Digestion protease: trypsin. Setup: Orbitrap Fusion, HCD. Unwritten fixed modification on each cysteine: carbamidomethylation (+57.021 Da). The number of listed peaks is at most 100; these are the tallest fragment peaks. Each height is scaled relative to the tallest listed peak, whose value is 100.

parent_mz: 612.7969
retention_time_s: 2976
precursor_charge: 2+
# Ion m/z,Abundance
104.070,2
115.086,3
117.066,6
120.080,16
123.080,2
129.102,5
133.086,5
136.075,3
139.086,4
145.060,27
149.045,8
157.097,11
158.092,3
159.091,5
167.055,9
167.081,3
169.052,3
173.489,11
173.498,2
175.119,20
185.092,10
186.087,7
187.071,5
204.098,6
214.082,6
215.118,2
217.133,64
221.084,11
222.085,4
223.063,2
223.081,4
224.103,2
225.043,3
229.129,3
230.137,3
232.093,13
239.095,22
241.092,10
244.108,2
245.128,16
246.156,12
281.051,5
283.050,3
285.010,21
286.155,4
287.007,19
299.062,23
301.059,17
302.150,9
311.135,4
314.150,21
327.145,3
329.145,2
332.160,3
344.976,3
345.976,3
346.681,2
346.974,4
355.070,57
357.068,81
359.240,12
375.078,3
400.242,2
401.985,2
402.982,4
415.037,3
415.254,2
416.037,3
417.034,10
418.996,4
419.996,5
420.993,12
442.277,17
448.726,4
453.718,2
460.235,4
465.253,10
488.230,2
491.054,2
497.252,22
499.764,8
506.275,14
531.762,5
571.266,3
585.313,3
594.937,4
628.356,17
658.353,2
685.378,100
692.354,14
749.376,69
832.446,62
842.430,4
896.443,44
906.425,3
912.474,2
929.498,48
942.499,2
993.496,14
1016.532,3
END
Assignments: a2 = 117.066 | imm F = 120.080 | b2 = 145.060 | y1-NH3 = 158.092 | imm W = 159.091 | y1 = 175.119 | a3 = 204.098 | b3-H2O = 214.082 | y2-NH3 = 229.129 | b3 = 232.093 | y2 = 246.156 | int. PFG = 302.150 | b4-H2O = 311.135 | int. SPF-H2O = 314.150 | b4 = 329.145 | int. SPF = 332.160 | y5²⁺ = 346.681 | y3 = 359.240 | y4-CH4SO = 442.277 | y7²⁺ = 448.726 | y8-CH4SO²⁺ = 465.253 | int. PFGW = 488.230 | y8²⁺ = 497.252 | y4 = 506.275 | y9-H2O²⁺ = 531.762 | y5-CH4SO = 628.356 | y6-CH4SO = 685.378 | y5 = 692.354 | y6 = 749.376 | y7-CH4SO = 832.446 | y7 = 896.443 | y8-CH4SO = 929.498 | y8 = 993.496 | y9-CH4SO = 1016.532
Peptide matches:
1) SGSPFGWM(ox)IAR, 0.99
PTMs: oxidation on M8 | Calculated mass: 1223.5757 Da | Mass error: +2.9 ppm | Intensity explained: 52% | Neutral mass: 1223.579 Da | Order not fixed by the main ion series: S1-G2